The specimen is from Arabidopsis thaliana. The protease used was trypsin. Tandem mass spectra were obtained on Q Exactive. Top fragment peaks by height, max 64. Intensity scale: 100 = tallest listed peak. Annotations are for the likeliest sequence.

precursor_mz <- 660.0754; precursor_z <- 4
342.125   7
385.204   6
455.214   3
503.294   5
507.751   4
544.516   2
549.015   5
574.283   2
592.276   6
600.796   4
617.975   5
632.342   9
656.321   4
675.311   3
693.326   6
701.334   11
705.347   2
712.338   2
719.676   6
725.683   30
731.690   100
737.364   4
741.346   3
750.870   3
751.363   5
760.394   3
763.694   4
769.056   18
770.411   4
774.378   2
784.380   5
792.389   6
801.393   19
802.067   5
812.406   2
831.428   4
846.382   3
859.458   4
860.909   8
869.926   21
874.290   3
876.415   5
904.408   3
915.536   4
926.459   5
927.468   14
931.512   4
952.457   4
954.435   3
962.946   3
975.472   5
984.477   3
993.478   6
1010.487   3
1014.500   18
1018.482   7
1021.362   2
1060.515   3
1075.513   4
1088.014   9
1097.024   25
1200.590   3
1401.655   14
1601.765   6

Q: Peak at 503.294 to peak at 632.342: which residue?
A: They sit 129.048 apart, and that matches glutamate (E) (residue mass 129.043).

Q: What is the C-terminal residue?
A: R (arginine).

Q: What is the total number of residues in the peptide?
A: 23 residues.

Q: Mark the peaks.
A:
y4 503.294
y5 632.342
y6^2 385.204
y8 927.468
y9 1014.500
y9^2 507.751
y10 1200.590
y10^2 600.796
y12 1401.655
y12^2 701.334
y13^2 750.870
y14 1601.765
y14^2 801.393
y15^2 869.926
y16^2 926.459
y16^3 617.975
y17^3 656.321
y19^2 1097.024
y19^3 731.690
b14^2 812.406
b19^3 712.338
y10-NH3^2 592.276
y14-H2O^2 792.389
y15-H2O^2 860.909
y17-NH3^2 975.472
y19-H2O^2 1088.014
LPED internal 455.214
PEDLHT internal 693.326

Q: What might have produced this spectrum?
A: YAPLPEDLHTVSNWSGTHEVQTR 99%

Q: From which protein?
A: L-galactono-1,4-lactone dehydrogenase, mitochondrial (GLDH, Q9SU56), residues 102 to 124.

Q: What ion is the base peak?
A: The peak at m/z 731.690 is assigned to y19^3, which represents the last 19 residues (PEDLHTVSNWSGTHEVQTR), charge 3+.

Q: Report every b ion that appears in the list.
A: b14 and b19.